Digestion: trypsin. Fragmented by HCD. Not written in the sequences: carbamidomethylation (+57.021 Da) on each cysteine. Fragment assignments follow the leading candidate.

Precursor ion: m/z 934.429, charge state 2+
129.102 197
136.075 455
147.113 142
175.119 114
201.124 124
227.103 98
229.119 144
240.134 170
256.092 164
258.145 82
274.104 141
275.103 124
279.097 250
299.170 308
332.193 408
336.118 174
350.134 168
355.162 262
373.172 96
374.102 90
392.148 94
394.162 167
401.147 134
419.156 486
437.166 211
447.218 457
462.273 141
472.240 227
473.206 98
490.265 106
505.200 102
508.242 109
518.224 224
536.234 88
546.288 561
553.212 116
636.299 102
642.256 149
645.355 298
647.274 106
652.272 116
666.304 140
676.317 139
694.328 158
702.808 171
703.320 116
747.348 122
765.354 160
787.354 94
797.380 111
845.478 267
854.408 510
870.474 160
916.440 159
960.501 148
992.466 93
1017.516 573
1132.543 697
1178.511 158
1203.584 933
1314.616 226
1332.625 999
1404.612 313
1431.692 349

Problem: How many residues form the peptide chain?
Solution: Length: 18 residues.

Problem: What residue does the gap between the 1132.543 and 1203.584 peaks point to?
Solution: The residue matching the gap of 71.041 is alanine (A), residue mass 71.037.

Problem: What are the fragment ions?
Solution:
- y1, 147.113
- y3, 332.193
- y4, 447.218
- y5, 546.288
- y6, 645.355
- y8, 845.478
- y9, 960.501
- y10, 1017.516
- y11, 1132.543
- y12, 1203.584
- y13, 1332.625
- y14, 1431.692
- b2, 279.097
- b3, 336.118
- b4, 437.166
- b5, 536.234
- y1-H2O, 129.102
- y2-NH3, 258.145
- y9-NH3^2, 472.240
- y13-H2O, 1314.616
- b4-H2O, 419.156
- b5-H2O, 518.224
- a5, 508.242
- int(TV), 201.124
- int(VE), 229.119
- int(DGT-H2O), 256.092
- int(DGT), 274.104
- int(DGTV), 373.172
- immonium Y, 136.075

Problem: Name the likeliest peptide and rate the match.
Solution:
1. YDGTVEADGDSLVVDGQK - 0.99